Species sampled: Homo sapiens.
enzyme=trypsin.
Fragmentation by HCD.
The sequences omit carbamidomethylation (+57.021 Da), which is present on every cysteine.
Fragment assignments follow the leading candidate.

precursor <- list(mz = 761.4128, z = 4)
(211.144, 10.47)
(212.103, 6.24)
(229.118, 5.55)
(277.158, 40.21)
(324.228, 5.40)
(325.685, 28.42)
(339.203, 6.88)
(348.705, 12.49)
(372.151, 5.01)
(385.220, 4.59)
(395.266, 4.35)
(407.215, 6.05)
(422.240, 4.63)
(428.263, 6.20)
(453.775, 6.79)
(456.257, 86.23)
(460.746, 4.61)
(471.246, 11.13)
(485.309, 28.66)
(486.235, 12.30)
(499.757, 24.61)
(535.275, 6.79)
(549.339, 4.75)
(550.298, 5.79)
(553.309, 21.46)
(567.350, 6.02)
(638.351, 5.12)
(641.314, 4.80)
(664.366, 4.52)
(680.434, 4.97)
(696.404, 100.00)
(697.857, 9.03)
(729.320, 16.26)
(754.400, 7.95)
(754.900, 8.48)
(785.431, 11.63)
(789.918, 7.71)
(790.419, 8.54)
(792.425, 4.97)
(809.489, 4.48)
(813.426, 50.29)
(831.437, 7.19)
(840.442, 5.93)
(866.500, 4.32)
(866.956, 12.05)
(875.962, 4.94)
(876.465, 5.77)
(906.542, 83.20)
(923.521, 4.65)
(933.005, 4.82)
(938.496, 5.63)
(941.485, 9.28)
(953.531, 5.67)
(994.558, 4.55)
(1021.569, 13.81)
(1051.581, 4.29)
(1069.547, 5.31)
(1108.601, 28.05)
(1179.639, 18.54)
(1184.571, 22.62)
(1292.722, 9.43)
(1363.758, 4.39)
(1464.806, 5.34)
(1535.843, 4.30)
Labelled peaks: 485.309 y4+ | 696.404 y6+ +PN | 348.705 y6++ | 809.489 y7+ +I | 906.542 y8+ +P | 453.775 y8++ | 1021.569 y9+ +D | 1108.601 y10+ +S | 1179.639 y11+ +A | 1292.722 y12+ +L | 1363.758 y13+ +A | 1464.806 y14+ +T | 1535.843 y15+ +A | 1051.581 y21++ | 385.220 b3+ +REV | 456.257 b4+ +A | 553.309 b5+ +P | 277.158 b5++ | 325.685 b6++ +P | 813.426 b7+ +Y | 407.215 b7++ | 941.485 b8+ +Q | 471.246 b8++ | 499.757 b9++ +G | 1069.547 b10+ +A | 535.275 b10++ | 1184.571 b11+ +D | 641.314 b12++ +P | 697.857 b13++ +I | 754.400 b14++ +L | 789.918 b15++ +A | 840.442 b16++ +T | 875.962 b17++ +A | 638.351 y12-NH3++ | 831.437 b16-H2O++ | 866.956 b17-H2O++ | 428.263 a4+ | 785.431 a7+ | 211.144 PI internal | 212.103 PN internal | 229.118 EV internal | 324.228 PIL internal | 339.203 PLQ internal | 372.151 QGAD internal | 395.266 PILA internal | 422.240 PIPN internal | 486.235 PPYQ internal | 550.298 PNPLQ internal | 567.350 PILATA internal | 754.900 b14++ isotope | 790.419 b15++ isotope | 876.465 b17++ isotope
Ranking: {"REVAPPYQGADPILATALASDPIPNPLQK": "99%"}
PTMs: none
Precursor error: +1.2 ppm
Protein: Tumor necrosis factor receptor superfamily member 1A (TNFRSF1A, P19438)
Species: Homo sapiens
Observed mass: 3041.622 Da